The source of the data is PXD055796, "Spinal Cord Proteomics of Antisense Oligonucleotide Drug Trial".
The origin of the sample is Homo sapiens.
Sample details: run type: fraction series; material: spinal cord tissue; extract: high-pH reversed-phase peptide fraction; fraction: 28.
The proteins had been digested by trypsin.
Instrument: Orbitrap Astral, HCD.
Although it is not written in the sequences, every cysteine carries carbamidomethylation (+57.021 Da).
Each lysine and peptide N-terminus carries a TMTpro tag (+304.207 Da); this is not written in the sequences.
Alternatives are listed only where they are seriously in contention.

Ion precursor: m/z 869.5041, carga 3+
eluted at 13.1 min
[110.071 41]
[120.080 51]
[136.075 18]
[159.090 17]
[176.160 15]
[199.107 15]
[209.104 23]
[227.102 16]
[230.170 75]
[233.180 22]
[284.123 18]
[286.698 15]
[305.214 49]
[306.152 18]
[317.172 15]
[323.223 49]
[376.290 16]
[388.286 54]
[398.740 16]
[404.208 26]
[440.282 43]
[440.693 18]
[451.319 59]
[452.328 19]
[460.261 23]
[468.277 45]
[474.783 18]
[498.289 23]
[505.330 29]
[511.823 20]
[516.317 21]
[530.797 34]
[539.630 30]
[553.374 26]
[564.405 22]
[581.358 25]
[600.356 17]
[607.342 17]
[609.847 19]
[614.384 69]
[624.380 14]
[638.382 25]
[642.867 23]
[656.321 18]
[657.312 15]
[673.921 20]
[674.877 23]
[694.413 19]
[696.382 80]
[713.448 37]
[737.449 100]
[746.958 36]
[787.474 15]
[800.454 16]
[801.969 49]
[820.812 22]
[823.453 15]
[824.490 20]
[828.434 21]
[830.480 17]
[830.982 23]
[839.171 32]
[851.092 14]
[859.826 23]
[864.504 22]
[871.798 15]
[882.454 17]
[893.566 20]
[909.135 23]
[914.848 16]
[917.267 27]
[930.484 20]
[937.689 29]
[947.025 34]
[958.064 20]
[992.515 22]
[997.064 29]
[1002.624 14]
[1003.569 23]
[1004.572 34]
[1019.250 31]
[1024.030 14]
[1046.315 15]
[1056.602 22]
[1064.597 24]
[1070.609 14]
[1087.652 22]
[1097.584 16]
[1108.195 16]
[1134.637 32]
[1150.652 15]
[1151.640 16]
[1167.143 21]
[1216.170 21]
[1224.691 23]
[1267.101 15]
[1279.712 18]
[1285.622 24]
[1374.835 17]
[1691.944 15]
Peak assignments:
- 120.080: imm. F
- 136.075: imm. Y
- 305.214: whole tag
- 440.282: a_1
- 451.319: y_1
- 468.277: b_1
- 581.358: b_2
- 614.384: y_2
- 638.382: b_5(2+)
- 696.382: b_3
- 713.448: y_3
- 737.449: b_7(2+)
- 801.969: b_8(2+)
- 830.480: b_9(2+)
- 830.982: b_9(2+) M+1
- 997.064: b_12(2+)
- 1004.572: y_6
- 1374.835: b_6
Candidates, best first:
* YLDFKVVEGSFVYK, 99%
Modified residues: only the fixed ones
Elemental formula: C107[13C]21H195N19[15N]6O31
Theoretical neutral mass: 2605.4977 Da
Error: -2.8 ppm
Bond coverage: 11 of 13
Protein: Rab GDP dissociation inhibitor alpha (GDI1, P31150)
Protein positions: 99-112